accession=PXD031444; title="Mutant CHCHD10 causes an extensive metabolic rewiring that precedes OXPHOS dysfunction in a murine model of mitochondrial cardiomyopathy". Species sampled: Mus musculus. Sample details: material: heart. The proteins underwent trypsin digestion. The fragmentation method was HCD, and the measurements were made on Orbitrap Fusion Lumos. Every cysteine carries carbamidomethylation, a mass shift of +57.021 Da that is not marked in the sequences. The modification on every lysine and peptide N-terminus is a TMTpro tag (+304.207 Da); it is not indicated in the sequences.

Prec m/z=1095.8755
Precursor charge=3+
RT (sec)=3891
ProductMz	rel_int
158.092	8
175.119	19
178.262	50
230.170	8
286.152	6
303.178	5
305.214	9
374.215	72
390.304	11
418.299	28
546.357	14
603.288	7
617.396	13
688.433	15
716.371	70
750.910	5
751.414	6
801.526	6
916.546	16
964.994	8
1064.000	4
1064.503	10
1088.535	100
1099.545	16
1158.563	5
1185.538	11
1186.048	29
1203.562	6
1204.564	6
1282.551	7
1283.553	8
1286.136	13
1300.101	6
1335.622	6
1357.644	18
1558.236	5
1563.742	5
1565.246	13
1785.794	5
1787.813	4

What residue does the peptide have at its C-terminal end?
Arginine, i.e. R.

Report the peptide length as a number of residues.
Its length is 31 residues.

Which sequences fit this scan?
LQAALDNEAGGRPAMEPGN[+0.9840]GSLDLGGDAAGR [99%]

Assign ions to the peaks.
y1-NH3 158.092 | y1 175.119 | y3-NH3 286.152 | y3 303.178 | tag ion 305.214 | y4 374.215 | a1 390.304 | b1 418.299 | b2 546.357 | y7 603.288 | b3 617.396 | b4 688.433 | y8 716.371 | b12++ 750.910 | b12++ M+1 751.414 | b5 801.526 | b6 916.546 | b16++ 964.994 | y23++ 1064.000 | y23++ M+1 1064.503 | y12 1088.535 | b19++ 1099.545 | y25++ 1185.538 | y25++ M+1 1186.048 | y13 1203.562 | y13 M+1 1204.564 | y15 1357.644 | y19 1785.794

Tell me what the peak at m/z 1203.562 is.
The annotation at m/z 1203.562 is y13, which stands for the last 13 residues (NGSLDLGGDAAGR), charge 1+.